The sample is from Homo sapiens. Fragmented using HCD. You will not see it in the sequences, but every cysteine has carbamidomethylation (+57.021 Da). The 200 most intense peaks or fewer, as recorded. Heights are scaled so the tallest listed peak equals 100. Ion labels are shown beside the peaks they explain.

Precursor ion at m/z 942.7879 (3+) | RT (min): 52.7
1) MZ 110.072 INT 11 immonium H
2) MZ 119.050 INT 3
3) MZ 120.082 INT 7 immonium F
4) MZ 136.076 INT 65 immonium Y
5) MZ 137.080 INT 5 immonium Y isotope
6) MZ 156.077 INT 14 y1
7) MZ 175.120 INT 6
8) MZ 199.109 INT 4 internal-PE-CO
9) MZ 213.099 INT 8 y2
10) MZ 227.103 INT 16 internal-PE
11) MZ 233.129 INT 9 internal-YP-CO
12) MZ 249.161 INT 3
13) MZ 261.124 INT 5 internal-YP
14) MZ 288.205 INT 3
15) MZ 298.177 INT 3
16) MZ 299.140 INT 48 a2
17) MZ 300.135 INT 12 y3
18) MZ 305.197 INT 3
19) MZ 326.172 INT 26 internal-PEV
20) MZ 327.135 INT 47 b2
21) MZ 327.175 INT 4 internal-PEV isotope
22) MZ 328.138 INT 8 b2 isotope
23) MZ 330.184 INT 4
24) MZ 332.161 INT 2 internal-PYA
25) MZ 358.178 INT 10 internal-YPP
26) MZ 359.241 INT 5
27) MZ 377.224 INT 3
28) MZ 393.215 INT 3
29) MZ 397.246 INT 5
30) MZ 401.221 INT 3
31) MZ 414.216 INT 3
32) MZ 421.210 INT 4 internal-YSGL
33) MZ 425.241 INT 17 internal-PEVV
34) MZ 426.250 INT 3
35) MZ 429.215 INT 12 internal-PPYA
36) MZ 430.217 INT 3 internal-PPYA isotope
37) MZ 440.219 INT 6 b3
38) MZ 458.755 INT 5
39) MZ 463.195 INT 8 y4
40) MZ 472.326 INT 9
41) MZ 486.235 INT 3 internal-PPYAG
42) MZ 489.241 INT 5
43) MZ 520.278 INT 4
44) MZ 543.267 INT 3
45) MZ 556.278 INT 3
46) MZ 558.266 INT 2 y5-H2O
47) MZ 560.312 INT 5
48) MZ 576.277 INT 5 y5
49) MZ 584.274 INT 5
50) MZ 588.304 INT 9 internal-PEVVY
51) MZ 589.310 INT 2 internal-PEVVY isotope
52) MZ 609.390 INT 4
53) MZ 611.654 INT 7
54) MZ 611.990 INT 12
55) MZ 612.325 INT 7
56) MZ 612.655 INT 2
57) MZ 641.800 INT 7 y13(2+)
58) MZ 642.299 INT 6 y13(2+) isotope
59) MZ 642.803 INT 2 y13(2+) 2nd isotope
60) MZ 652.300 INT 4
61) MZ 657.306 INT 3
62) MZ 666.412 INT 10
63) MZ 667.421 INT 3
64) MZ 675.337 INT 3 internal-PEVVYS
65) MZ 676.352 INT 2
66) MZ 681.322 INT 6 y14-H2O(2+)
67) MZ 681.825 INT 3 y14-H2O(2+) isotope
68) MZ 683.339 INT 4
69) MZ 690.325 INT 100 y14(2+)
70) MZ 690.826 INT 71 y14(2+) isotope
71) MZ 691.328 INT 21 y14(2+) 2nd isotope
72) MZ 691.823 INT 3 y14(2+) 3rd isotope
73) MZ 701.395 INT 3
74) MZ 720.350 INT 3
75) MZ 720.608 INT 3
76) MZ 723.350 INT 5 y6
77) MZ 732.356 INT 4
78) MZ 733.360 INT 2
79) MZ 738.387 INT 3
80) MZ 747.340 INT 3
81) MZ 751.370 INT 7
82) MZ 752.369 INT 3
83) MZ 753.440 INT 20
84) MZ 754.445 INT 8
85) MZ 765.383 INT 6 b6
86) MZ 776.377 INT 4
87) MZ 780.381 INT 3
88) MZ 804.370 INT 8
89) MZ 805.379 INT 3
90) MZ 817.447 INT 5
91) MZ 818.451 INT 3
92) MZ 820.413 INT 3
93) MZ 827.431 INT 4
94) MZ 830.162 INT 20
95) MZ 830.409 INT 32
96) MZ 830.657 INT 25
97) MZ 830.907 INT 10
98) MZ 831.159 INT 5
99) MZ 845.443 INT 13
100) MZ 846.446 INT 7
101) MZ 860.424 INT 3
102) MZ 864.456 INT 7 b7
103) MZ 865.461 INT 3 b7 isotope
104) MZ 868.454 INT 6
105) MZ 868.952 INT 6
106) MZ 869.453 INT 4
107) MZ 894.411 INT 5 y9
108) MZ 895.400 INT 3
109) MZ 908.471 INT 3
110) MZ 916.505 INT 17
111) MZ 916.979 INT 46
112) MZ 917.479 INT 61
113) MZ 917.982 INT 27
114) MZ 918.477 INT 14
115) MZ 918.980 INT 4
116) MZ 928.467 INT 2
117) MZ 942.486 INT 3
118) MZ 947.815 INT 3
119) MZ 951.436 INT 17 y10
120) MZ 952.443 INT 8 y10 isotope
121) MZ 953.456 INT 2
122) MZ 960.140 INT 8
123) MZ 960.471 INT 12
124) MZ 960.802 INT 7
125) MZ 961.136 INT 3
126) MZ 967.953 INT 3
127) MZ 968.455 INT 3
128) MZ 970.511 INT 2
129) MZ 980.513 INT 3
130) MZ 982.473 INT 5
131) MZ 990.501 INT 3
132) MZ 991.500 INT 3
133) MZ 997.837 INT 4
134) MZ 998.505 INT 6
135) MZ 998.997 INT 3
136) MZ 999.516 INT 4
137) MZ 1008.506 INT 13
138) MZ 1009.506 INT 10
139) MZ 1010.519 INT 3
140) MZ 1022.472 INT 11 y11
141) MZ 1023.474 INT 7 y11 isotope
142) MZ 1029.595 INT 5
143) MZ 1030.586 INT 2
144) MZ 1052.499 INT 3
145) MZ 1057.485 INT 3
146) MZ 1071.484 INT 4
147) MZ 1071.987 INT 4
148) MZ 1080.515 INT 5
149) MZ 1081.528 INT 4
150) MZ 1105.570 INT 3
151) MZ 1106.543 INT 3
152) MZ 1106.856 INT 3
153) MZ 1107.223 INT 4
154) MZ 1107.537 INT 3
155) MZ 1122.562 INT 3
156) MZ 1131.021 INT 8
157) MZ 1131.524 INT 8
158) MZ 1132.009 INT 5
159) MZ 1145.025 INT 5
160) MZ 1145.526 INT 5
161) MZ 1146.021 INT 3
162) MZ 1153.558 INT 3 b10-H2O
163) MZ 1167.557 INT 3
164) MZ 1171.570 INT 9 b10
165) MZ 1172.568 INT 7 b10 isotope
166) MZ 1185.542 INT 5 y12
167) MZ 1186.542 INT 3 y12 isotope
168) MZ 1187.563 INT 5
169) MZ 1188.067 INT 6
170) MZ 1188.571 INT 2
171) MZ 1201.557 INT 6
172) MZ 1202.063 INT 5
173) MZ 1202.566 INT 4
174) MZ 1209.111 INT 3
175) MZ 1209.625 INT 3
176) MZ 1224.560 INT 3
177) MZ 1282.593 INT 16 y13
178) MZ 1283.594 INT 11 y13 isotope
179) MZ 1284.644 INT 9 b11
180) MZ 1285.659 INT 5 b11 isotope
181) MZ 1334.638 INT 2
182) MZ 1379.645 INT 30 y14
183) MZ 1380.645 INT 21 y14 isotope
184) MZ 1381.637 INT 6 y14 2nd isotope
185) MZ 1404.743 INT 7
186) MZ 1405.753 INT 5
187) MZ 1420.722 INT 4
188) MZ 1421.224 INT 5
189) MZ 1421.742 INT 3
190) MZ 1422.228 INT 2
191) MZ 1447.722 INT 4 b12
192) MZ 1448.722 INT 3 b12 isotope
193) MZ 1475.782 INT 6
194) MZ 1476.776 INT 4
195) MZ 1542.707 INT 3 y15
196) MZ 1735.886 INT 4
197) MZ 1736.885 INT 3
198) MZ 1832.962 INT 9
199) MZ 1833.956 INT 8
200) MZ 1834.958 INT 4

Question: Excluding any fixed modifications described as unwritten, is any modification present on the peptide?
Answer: No, none to report.

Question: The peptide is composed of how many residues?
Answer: Number of residues: 26.

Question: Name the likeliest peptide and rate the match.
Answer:
1. YYIPEVVYSGLYPPYAGGGGFLYSGH (0.99)

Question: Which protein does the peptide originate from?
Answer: N-acetyllactosaminide beta-1,3-N-acetylglucosaminyltransferase 2 (B3GNT2, Q9NY97), residues 289 to 314.

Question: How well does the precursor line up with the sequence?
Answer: Against the calculated m/z of 942.7865, the error is +1.5 ppm.